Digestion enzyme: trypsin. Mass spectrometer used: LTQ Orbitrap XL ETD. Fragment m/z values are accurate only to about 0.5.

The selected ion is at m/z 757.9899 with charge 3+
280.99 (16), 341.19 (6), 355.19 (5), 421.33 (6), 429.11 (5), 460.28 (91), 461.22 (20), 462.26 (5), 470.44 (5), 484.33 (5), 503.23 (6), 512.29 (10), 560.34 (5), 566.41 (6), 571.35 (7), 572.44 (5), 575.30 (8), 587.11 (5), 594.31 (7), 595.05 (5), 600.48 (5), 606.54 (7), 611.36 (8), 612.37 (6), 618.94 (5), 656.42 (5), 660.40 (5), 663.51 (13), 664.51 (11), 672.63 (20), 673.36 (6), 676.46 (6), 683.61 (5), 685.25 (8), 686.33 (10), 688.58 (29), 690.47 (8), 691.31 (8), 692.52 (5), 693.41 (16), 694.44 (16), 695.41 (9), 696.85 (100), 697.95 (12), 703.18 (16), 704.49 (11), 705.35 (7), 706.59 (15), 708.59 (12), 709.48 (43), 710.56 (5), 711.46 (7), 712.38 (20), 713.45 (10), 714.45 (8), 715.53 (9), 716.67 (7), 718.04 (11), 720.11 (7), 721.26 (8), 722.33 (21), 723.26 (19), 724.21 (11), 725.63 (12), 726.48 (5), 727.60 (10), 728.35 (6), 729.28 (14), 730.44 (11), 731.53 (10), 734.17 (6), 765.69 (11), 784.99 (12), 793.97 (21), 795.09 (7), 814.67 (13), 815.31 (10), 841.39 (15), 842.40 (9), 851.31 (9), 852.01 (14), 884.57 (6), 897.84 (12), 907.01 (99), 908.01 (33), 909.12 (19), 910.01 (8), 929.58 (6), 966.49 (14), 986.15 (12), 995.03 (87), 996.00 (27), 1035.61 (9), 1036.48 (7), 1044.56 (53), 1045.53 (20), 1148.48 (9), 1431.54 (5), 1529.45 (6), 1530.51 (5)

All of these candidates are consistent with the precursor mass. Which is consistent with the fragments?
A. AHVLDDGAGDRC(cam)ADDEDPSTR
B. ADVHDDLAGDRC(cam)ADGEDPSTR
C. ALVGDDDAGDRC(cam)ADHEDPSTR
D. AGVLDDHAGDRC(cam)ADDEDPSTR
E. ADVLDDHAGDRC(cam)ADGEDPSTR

Choose C, ALVGDDDAGDRC(cam)ADHEDPSTR. Counting the matched b and y ions gives 9 for A, 7 for B, 22 for C, 13 for D and 7 for E.

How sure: high
Identified fragments:
y19(3+): 696.85
b17(2+): 907.01
y4: 460.28
y18(2+): 995.03
y19(2+): 1044.56
y14(2+): 793.97
y11(2+): 672.63
y4 M+1: 461.22
y7: 841.39
y17(2+): 966.49
b15(2+) or y14-18(2+): 784.99
b17-18(2+): 897.84
y6: 704.49
b7: 686.33
y19-18(2+): 1035.61
y15(2+): 851.31
y7 M+1: 842.40
y5: 575.30
y10(2+): 594.31
b6: 571.35
y7(2+): 421.33
b4: 341.19
b10: 929.58
b14: 1431.54